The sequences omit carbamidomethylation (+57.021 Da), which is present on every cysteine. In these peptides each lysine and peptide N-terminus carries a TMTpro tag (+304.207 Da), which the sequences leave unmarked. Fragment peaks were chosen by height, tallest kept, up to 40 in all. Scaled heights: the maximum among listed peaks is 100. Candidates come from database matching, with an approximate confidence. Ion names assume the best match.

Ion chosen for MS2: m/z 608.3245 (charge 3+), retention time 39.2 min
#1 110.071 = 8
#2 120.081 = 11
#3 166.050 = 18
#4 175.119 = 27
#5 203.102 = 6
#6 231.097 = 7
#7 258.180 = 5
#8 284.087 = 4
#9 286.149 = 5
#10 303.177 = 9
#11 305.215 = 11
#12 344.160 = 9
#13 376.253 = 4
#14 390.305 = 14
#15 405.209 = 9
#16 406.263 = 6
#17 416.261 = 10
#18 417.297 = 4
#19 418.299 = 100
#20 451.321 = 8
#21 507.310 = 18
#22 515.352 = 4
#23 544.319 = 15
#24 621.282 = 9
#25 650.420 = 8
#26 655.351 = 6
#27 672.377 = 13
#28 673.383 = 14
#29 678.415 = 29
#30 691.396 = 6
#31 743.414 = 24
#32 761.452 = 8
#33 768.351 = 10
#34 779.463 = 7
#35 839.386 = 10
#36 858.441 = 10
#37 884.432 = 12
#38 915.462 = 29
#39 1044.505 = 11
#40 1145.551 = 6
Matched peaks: 175.119 (y1), 303.177 (y2), 416.261 (y3), 544.319 (y4), 672.377 (y5), 743.414 (y6), 858.441 (y7), 915.462 (y8), 1044.505 (y9), 1145.551 (y10), 418.299 (b1), 515.352 (b2), 678.415 (b3), 779.463 (b4), 286.149 (y2-17), 655.351 (y5-17), 761.452 (b4-18), 390.305 (a1), 650.420 (a3), 203.102 (internal TE-28), 231.097 (internal TE), 305.215 (whole tag)
Suggested sequence: LPYTEGDAQQLQR
Chance of being right: 99%
PTMs: only the fixed ones
Elemental formula: C73[13C]7H128N20[15N]2O26
Theoretical neutral mass: 1821.9546 Da
Backbone bonds with an ion: 12 of 12
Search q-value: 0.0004
Source protein: Rap1 GTPase-activating protein 1 (RAP1GAP, P47736)
Observed mass: 1821.952 Da
Order not fixed by the main ion series: none

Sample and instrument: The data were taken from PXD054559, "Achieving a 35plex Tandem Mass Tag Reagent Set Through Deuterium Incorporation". Sample from Homo sapiens. Sample details: material: cells. Proteins were subjected to digestion with trypsin. The peptide ions were fragmented by HCD.